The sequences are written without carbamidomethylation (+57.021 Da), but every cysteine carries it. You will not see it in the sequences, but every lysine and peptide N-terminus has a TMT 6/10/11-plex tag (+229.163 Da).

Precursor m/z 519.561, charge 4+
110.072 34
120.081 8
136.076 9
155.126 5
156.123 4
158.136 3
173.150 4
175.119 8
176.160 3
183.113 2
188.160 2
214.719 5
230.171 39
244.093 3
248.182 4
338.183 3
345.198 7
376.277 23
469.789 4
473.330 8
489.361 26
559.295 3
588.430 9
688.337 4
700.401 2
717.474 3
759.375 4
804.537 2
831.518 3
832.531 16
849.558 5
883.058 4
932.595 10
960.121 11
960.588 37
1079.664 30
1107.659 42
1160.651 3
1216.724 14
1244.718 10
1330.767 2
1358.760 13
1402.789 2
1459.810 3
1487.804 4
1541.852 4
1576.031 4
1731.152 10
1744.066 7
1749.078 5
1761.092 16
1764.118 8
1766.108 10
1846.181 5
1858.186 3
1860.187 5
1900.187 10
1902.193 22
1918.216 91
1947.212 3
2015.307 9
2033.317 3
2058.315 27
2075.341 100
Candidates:
1. SASKQFHNEVLK [0.99]
Elemental formula: C85[13C]12H158N21[15N]3O25; Monoisotopic mass: 2074.2144 Da; Matched intensity: 42%; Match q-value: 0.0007; Source protein: Golgi-associated plant pathogenesis-related protein 1 (GLIPR2, Q9H4G4); Residues: 4-15; Protein's organism: Homo sapiens; Measured neutral mass: 2074.215 Da
Peaks accounted for:
110.072 34 H immonium
120.081 8 F immonium
136.076 9 n/a
155.126 5 n/a
156.123 4 n/a
158.136 3 n/a
173.150 4 n/a
175.119 8 n/a
176.160 3 n/a
183.113 2 n/a
188.160 2 n/a
214.719 5 n/a
230.171 39 intact tag
244.093 3 n/a
248.182 4 n/a
338.183 3 n/a
345.198 7 n/a
376.277 23 y1
469.789 4 n/a
473.330 8 n/a
489.361 26 y2
559.295 3 n/a
588.430 9 y3
688.337 4 n/a
700.401 2 n/a
717.474 3 y4
759.375 4 n/a
804.537 2 a4
831.518 3 y5
832.531 16 b4
849.558 5 n/a
883.058 4 n/a
932.595 10 a5
960.121 11 n/a
960.588 37 b5
1079.664 30 a6
1107.659 42 b6
1160.651 3 n/a
1216.724 14 a7
1244.718 10 b7
1330.767 2 a8
1358.760 13 b8
1402.789 2 n/a
1459.810 3 a9
1487.804 4 b9
1541.852 4 n/a
1576.031 4 n/a
1731.152 10 n/a
1744.066 7 n/a
1749.078 5 n/a
1761.092 16 n/a
1764.118 8 n/a
1766.108 10 n/a
1846.181 5 n/a
1858.186 3 n/a
1860.187 5 n/a
1900.187 10 n/a
1902.193 22 n/a
1918.216 91 n/a
1947.212 3 n/a
2015.307 9 n/a
2033.317 3 n/a
2058.315 27 n/a
2075.341 100 n/a

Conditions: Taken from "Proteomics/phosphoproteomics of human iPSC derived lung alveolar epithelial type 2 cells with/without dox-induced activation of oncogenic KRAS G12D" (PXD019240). The analysed material came from Homo sapiens. Sample details: strain: iPSC line with NKX2-1 GFP and SFTPC tdTomato reporters; material: iPSC-derived alveolar epithelial type 2 cells; genotype: doxycycline-inducible KRAS G12D in AAVS1; extract: whole proteome; tmt mix: doxycycline vs vehicle. The enzyme used for digestion was trypsin. The data come from Q Exactive HF-X. Multiply charged fragments may be listed at their singly charged m/z, since the data were charge-deconvoluted.